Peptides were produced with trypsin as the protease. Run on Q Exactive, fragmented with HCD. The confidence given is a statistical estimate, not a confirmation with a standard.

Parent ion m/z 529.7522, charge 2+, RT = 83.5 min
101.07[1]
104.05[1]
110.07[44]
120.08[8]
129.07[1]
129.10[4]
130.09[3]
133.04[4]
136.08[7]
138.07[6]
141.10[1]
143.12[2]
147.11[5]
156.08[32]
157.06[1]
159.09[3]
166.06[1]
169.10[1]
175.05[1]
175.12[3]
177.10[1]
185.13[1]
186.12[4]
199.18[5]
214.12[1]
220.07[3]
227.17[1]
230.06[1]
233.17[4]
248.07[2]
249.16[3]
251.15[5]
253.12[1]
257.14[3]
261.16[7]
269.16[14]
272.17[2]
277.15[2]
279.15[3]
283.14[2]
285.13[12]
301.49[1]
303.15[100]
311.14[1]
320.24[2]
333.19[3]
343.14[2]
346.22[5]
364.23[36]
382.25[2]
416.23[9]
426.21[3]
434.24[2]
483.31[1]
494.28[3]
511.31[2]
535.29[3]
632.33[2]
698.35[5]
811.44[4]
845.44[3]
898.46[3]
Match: C(+57.02)SLYTTWK [90%]
Modifications: carbamidomethylation on C1
Chemical formula: C48H71N11O14S
Monoisotopic mass: 1057.4903 Da
Precursor mass error: -0.4 ppm
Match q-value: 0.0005
Protein: Focadhesin (FOCAD, A0A8V0YGL2)
Position in protein: 411-418
Protein's organism: Gallus gallus
Termini: one end was not made by the enzyme
Matched peaks: 129.10 -> y1-H2O; 130.09 -> y1-NH3; 133.04 -> a1; 136.08 -> imm. Y; 147.11 -> y1; 159.09 -> imm. W; 220.07 -> a2; 230.06 -> b2-H2O; 248.07 -> b2; 333.19 -> y2; 343.14 -> b3-H2O; 416.23 -> y3-H2O; 434.24 -> y3; 535.29 -> y4; 698.35 -> y5; 811.44 -> y6; 898.46 -> y7